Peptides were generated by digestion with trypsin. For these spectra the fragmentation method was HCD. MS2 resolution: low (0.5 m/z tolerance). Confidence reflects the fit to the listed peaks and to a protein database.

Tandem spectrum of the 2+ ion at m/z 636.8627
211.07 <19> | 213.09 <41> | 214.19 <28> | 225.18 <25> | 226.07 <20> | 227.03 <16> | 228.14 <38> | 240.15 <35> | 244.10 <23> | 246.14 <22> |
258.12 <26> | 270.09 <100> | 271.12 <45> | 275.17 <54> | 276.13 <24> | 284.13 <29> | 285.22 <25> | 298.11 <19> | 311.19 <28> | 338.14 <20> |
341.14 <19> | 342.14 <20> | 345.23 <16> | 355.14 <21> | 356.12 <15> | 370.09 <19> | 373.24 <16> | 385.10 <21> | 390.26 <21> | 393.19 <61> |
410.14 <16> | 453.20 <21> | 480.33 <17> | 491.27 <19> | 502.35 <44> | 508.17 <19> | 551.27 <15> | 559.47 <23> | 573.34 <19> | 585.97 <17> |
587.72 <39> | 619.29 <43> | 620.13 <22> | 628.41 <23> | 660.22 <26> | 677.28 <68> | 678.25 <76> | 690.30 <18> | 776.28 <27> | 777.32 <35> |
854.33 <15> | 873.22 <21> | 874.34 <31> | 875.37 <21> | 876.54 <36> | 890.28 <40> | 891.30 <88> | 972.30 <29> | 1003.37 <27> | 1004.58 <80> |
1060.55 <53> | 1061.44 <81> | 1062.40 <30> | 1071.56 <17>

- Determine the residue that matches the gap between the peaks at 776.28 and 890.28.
  The gap is 114.00, which matches asparagine (N), residue mass 114.04.

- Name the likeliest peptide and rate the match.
  VGLLNVGTEDKK
Assignment confidence: 99%

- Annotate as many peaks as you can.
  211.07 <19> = n/a | 213.09 <41> = n/a | 214.19 <28> = n/a | 225.18 <25> = n/a | 226.07 <20> = n/a | 227.03 <16> = n/a | 228.14 <38> = n/a | 240.15 <35> = n/a | 244.10 <23> = n/a | 246.14 <22> = n/a |
258.12 <26> = y2-NH3+ | 270.09 <100> = b3+ | 271.12 <45> = n/a | 275.17 <54> = y2+ | 276.13 <24> = n/a | 284.13 <29> = n/a | 285.22 <25> = n/a | 298.11 <19> = n/a | 311.19 <28> = n/a | 338.14 <20> = n/a |
341.14 <19> = n/a | 342.14 <20> = n/a | 345.23 <16> = n/a | 355.14 <21> = a4+ | 356.12 <15> = n/a | 370.09 <19> = n/a | 373.24 <16> = y3-NH3+ | 385.10 <21> = n/a | 390.26 <21> = y3+ | 393.19 <61> = n/a |
410.14 <16> = n/a | 453.20 <21> = n/a | 480.33 <17> = b5-NH3+ | 491.27 <19> = n/a | 502.35 <44> = y9++ | 508.17 <19> = n/a | 551.27 <15> = n/a | 559.47 <23> = n/a | 573.34 <19> = n/a | 585.97 <17> = n/a |
587.72 <39> = y11++ | 619.29 <43> = n/a | 620.13 <22> = n/a | 628.41 <23> = n/a | 660.22 <26> = y6-NH3+ | 677.28 <68> = y6+ | 678.25 <76> = n/a | 690.30 <18> = n/a | 776.28 <27> = y7+ | 777.32 <35> = n/a |
854.33 <15> = n/a | 873.22 <21> = n/a | 874.34 <31> = n/a | 875.37 <21> = n/a | 876.54 <36> = n/a | 890.28 <40> = y8+ | 891.30 <88> = n/a | 972.30 <29> = n/a | 1003.37 <27> = y9+ | 1004.58 <80> = n/a |
1060.55 <53> = n/a | 1061.44 <81> = n/a | 1062.40 <30> = n/a | 1071.56 <17> = n/a

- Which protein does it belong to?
  Phosphate acyltransferase (plsX, P71018), residues 173 to 184.

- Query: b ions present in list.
  b3.